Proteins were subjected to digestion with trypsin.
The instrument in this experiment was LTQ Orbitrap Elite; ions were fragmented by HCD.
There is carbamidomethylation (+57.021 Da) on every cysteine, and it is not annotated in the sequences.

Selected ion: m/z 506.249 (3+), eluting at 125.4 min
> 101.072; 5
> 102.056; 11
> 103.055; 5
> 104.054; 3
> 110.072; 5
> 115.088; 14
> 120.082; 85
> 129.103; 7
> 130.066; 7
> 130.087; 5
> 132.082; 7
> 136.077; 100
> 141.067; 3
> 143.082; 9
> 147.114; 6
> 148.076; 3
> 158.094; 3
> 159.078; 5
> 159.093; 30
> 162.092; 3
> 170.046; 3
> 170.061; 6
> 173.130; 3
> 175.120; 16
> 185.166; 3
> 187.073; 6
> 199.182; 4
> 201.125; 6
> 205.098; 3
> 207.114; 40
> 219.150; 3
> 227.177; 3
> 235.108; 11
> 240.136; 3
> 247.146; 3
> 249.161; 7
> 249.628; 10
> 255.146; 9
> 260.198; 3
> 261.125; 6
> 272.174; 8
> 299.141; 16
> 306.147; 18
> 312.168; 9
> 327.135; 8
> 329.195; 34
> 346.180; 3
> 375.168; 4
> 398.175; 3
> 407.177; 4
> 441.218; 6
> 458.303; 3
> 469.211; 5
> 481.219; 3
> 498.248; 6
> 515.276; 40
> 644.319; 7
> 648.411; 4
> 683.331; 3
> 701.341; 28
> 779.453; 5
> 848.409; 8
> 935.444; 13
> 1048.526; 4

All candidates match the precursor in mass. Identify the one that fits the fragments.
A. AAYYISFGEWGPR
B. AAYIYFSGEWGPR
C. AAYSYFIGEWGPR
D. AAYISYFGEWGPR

Selected: A, AAYYISFGEWGPR.

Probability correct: 99%
Explained peaks: 136.077 [immonium Y], 120.082 [immonium F], 207.114 [internal AY-CO], 515.276 [y_4], 329.195 [y_3], 159.093 [immonium W], 701.341 [y_6], 306.147 [b_3], 299.141 [internal YY-CO], 175.120 [y_1], 115.088 [a_2], 935.444 [y_8], 102.056 [immonium E], 235.108 [internal AY], 249.628 [y_4-NH3++], 312.168 [y_3-NH3], 255.146 [y_2-NH3], 143.082 [b_2], 848.409 [y_7], 272.174 [y_2], 327.135 [internal YY], 644.319 [y_5], 187.073 [internal GE], 441.218 [a_4], 498.248 [y_4-NH3], 201.125 [internal IS], 159.078 [internal GE-CO], 469.211 [b_4], 1048.526 [y_9], 398.175 [internal AYY], 173.130 [internal IS-CO], 158.094 [y_1-NH3], 683.331 [y_6-H2O], 205.098 [internal FG]